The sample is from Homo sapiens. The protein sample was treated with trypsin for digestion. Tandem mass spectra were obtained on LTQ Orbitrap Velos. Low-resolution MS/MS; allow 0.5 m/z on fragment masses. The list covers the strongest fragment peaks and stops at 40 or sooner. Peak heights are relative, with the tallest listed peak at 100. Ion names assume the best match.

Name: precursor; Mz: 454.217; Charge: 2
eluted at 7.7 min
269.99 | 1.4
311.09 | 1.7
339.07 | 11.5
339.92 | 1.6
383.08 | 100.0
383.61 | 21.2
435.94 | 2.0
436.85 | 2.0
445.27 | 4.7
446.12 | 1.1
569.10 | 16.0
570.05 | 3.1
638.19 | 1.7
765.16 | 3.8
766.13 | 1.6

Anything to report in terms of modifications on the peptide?
No modification to report.

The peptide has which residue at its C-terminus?
Histidine, symbol H.

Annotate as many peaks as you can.
* 269.99 = y2 +NH
* 569.10 = y5 +PSD
* 765.16 = y7 +PV
* 383.08 = y7^2+
* 339.07 = b4
* 638.19 = b7 +PSD
* 445.27 = p-H2O^2+
* 570.05 = y5 isotope
* 766.13 = y7 isotope

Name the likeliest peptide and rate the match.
{"AAPVPSDNH": "95%"}

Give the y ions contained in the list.
y2, y5 and y7.

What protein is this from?
Apolipoprotein E (APOE, P02649), residues 309 to 317.

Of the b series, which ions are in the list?
b4 and b7.

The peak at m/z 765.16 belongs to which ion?
m/z 765.16 = y7; the last 7 residues (PVPSDNH), charge 1+.